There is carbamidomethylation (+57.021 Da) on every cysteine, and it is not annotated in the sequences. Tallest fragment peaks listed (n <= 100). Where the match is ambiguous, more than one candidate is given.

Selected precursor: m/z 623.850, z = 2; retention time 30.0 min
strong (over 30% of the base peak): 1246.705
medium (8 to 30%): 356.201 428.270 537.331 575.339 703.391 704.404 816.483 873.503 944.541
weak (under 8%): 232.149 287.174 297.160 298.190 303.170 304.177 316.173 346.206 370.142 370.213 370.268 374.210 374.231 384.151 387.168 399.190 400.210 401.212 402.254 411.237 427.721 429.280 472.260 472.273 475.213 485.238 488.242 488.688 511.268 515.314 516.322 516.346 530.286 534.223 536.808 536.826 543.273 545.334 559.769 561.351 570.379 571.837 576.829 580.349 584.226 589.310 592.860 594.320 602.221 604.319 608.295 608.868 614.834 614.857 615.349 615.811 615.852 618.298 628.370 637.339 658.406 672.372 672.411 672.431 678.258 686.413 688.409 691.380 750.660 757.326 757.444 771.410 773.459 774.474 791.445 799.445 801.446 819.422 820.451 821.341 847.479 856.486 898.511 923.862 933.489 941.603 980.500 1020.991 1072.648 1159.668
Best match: SSKAGLQFPVGR 0.99
Elemental formula: C55H91N17O16
Calculated monoisotopic mass: 1245.6830 Da
Explained intensity: 58%
Bonds covered: 9 of 11
Neutral mass: 1245.685 Da
What each peak is:
428.270,y4
575.339,y5
703.391,y6
816.483,y7
873.503,y8
944.541,y9
1072.648,y10
536.826,y10^2
1159.668,y11
580.349,y11^2
303.170,b3
374.210,b4
672.372,b7
536.808,b11^2
411.237,y4-17
799.445,y7-17
856.486,y8-17
356.201,b4-18
801.446,b8-18
401.212,b8-18^2
614.857,precursor-18^2
615.349,precursor-17^2
1246.705,precursor
287.174,internal SKA
370.213,internal AGLQ
472.260,internal QFPV

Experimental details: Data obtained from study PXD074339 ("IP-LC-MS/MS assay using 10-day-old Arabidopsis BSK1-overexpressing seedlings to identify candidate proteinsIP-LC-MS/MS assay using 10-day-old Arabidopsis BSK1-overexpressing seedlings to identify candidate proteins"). The sample originates from Arabidopsis thaliana. Conditions of this sample: material: seedlings; time: 10 days; extract: anti-GFP immunoprecipitation. The digest was prepared with trypsin. Mass spectrometer: timsTOF Pro. Fragmentation method: CID.